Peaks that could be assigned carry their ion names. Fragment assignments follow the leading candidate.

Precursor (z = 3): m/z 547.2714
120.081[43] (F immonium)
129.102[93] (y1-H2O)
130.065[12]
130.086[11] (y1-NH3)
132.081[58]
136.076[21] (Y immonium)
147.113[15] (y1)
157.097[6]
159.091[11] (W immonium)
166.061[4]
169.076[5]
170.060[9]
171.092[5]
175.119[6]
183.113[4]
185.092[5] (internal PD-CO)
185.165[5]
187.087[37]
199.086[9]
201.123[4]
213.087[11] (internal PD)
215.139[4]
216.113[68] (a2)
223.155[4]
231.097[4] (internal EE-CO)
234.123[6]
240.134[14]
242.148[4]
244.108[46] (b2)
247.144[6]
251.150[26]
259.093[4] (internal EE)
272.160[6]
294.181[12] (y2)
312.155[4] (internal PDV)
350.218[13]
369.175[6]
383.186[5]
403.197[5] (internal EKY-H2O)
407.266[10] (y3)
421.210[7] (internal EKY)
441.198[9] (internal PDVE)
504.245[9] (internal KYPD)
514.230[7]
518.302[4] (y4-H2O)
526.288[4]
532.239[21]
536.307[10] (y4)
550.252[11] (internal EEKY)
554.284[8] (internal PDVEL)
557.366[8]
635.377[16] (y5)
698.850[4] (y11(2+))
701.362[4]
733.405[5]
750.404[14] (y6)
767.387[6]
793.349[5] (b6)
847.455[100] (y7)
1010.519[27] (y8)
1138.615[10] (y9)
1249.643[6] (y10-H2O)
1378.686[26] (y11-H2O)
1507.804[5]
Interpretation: GWEEKYPDVELFK
Reliability: confident
Other possibilities: none in contention
Monoisotopic mass: 1638.7930 Da
Explained intensity: 67%
Backbone bonds with an ion: 10 of 12
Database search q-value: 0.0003
Source protein: 3-hydroxyacyl-CoA dehydrogenase (NEMVEDRAFT_v1g200530, A7RQC1)
Residues: 292-304
Taxon: Nematostella vectensis
Measured neutral mass: 1638.792 Da
Order taken from the database: G1-W2

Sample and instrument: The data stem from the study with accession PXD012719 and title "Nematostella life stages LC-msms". Species of origin: Nematostella vectensis. Peptides were generated by digestion with trypsin. The data come from Q Exactive. The peak lists were processed by MaxQuant, which moves fragments of known charge to their 1+ m/z.